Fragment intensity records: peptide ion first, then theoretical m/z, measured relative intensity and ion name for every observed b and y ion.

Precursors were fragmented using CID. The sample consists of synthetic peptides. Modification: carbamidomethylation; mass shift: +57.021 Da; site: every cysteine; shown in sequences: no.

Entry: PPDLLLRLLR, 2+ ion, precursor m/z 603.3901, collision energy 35
175.119 4 y_1
195.113 1 b_2
288.203 2 y_2
310.140 6 b_3
401.287 5 y_3
423.224 2 b_4
448.824 100 y_7²⁺
459.792 1 b_8²⁺
506.337 53 y_8²⁺
516.334 3 b_9²⁺
536.308 3 b_5
554.864 30 y_9²⁺
557.388 3 y_4
649.392 1 b_6
670.472 4 y_5
783.556 2 y_6
805.493 4 b_7
896.640 4 y_7
918.577 2 b_8
1011.667 1 y_8
1031.661 20 b_9
1108.720 1 y_9

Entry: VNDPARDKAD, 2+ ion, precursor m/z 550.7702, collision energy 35
205.082 4 y_2
214.119 13 b_2
329.146 40 b_3
333.177 6 y_3
386.701 99 y_7²⁺
426.198 2 b_4
444.215 23 y_8²⁺
448.204 18 y_4
448.733 7 b_8²⁺
484.251 100 b_9²⁺
497.235 2 b_5
501.236 32 y_9²⁺
604.305 4 y_5
653.337 8 b_6
675.342 3 y_6
768.363 11 b_7
772.395 98 y_7
887.422 22 y_8
896.458 15 b_8
1001.465 2 y_9

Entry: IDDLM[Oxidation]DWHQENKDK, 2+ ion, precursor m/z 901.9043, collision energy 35
344.145 11 b_3
390.235 2 y_3
449.723 4 y_7²⁺
457.229 7 b_4
504.278 20 y_4
542.762 7 y_8²⁺
585.748 7 b_9²⁺
600.276 4 y_9²⁺
604.265 11 b_5
633.320 26 y_5
650.269 7 b_10²⁺
673.793 85 y_10²⁺
719.292 28 b_6
730.335 72 y_11²⁺
761.379 35 y_6
771.338 9 b_12²⁺
787.849 100 y_12²⁺
828.852 57 b_13²⁺
845.362 30 y_13²⁺
1042.430 20 b_8
1084.517 74 y_8
1170.488 15 b_9
1199.544 26 y_9
1299.531 20 b_10
1346.579 11 y_10
1413.574 9 b_11

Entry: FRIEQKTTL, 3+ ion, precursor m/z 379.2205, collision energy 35
132.102 22 y_1
209.134 2 b_3²⁺
233.150 4 y_2
273.655 35 b_4²⁺
295.679 8 y_5²⁺
304.177 22 b_2
334.197 3 y_3
337.685 16 b_5²⁺
360.200 3 y_6²⁺
401.732 3 b_6²⁺
416.742 10 y_7²⁺
417.261 12 b_3
452.256 7 b_7²⁺
462.292 29 y_4
494.793 18 y_8²⁺
502.780 100 b_8²⁺
546.303 17 b_4
590.351 23 y_5
674.362 11 b_5
802.457 1 b_6

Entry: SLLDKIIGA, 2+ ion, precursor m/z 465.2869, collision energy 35
147.076 10 y_2
201.123 36 b_2
260.160 9 y_3
314.207 11 b_3
365.229 12 y_7²⁺
373.245 1 y_4
392.252 1 b_7²⁺
420.763 3 b_8²⁺
421.771 2 y_8²⁺
429.234 4 b_4
501.340 4 y_5
557.329 2 b_5
616.366 28 y_6
670.413 13 b_6
729.451 100 y_7
783.497 38 b_7
840.519 4 b_8

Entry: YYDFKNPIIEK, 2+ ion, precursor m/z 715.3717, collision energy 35
276.155 19 y_2
300.192 5 y_5²⁺
327.134 18 b_2
389.239 26 y_3
421.261 11 y_7²⁺
442.161 70 b_3
464.714 2 b_7²⁺
494.795 36 y_8²⁺
502.324 7 y_4
521.256 2 b_8²⁺
552.308 77 y_9²⁺
577.798 1 b_9²⁺
589.229 12 b_4
599.376 64 y_5
633.840 52 y_10²⁺
642.319 1 b_10²⁺
831.367 32 b_6
841.514 68 y_7
928.420 2 b_7
988.583 81 y_8
1041.504 29 b_8
1103.609 100 y_9
1154.588 49 b_9
1266.673 5 y_10
1283.631 26 b_10